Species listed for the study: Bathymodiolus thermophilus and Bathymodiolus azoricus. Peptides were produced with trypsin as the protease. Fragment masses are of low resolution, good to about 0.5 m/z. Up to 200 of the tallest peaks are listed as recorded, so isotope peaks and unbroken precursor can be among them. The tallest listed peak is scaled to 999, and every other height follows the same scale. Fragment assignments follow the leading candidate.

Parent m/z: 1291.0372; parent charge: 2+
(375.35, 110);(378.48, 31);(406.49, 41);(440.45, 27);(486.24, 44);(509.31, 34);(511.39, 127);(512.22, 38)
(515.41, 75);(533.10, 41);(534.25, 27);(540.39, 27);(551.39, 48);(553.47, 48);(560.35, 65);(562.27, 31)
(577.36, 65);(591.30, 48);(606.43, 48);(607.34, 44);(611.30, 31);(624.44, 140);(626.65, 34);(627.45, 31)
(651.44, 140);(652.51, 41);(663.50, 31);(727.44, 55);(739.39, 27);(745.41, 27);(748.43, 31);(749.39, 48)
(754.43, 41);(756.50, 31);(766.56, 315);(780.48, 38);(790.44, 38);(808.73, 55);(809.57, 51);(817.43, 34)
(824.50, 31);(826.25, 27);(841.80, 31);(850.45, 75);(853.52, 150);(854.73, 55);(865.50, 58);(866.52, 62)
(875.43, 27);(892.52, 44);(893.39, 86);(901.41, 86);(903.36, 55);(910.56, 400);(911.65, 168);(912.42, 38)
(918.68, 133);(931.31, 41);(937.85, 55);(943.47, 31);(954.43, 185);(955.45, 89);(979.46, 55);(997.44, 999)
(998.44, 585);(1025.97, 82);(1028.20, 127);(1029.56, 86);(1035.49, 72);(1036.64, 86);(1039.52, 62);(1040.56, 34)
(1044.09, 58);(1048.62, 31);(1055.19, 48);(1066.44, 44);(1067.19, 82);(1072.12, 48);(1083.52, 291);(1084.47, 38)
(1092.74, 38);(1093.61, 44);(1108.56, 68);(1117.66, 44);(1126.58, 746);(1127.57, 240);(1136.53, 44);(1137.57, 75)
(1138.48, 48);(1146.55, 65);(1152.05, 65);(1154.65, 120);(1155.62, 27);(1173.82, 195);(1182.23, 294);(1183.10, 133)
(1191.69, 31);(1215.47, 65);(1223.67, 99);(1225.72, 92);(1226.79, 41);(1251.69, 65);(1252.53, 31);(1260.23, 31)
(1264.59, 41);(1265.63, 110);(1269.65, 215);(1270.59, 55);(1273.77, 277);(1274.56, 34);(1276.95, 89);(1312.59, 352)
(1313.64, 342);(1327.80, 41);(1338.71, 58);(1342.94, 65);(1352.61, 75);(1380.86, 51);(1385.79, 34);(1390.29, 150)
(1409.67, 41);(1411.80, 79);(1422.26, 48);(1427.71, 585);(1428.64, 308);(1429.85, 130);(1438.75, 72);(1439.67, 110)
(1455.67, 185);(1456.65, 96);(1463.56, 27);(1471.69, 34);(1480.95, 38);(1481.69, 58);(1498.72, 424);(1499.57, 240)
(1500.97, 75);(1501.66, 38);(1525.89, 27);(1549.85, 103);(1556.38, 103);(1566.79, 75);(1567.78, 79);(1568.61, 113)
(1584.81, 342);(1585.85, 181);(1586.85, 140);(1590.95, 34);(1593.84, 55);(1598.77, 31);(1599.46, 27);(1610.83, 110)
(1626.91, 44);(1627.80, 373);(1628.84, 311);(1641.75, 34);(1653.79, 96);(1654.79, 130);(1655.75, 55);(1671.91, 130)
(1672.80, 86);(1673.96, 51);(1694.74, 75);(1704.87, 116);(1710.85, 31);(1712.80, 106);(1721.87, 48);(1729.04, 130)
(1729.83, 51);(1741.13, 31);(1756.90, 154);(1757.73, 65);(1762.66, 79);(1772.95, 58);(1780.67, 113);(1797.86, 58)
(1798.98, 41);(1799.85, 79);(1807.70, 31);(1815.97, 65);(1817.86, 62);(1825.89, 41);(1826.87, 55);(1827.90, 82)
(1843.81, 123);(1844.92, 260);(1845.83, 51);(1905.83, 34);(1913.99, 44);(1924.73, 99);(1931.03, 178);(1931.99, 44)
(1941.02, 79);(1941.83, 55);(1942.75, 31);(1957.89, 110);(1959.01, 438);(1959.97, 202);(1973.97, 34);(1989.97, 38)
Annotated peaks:
375.35: y4
511.39: b4
512.22: b4 iso1
606.43: b5-H2O
624.44: b5
651.44: y6
652.51: y6 iso1
748.43: y7-H2O
749.39: y7-NH3
766.56: y7
853.52: y8
892.52: y9-H2O
893.39: y9-NH3
910.56: y9
911.65: y9 iso1
954.43: b8
955.45: b8 iso1
997.44: y10
998.44: y10 iso1
1066.44: b9-NH3
1083.52: b9
1084.47: b9 iso1
1108.56: y11-H2O
1126.58: y11
1127.57: y11 iso1
1136.53: b10-H2O
1137.57: b10-NH3
1138.48: b10-NH3 iso1
1154.65: b10
1155.62: b10 iso1
1182.23: y21(2+)
1251.69: b11-H2O
1269.65: b11
1270.59: b11 iso1
1312.59: y12
1313.64: y12 iso1
1409.67: y13-H2O
1427.71: y13
1428.64: y13 iso1
1438.75: b12-NH3
1455.67: b12
1456.65: b12 iso1
1481.69: y14-NH3
1498.72: y14
1499.57: y14 iso1
1566.79: b13-H2O
1567.78: b13-NH3
1584.81: b13
1585.85: b13 iso1
1627.80: y15
1628.84: y15 iso1
1653.79: b14-H2O
1654.79: b14-NH3
1655.75: b14-NH3 iso1
1671.91: b14
1672.80: b14 iso1
1710.85: b15-H2O
1756.90: y16
1757.73: y16 iso1
1797.86: b16-H2O
1798.98: b16-H2O iso1
1815.97: b16
1825.89: y17-H2O
1843.81: y17
1957.89: y18
First choice: AFYEINSEEADWESGSDFEGGNK 99%
Modified residues: none
Molecular formula: C112H153N27O44
Monoisotopic mass: 2580.0565 Da
Bond coverage: 16 of 22
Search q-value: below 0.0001
Precursor neutral mass: 2580.060 Da
Order not fixed by the main ion series: A1-F2, Y3-E4, F18-E19, G20-K23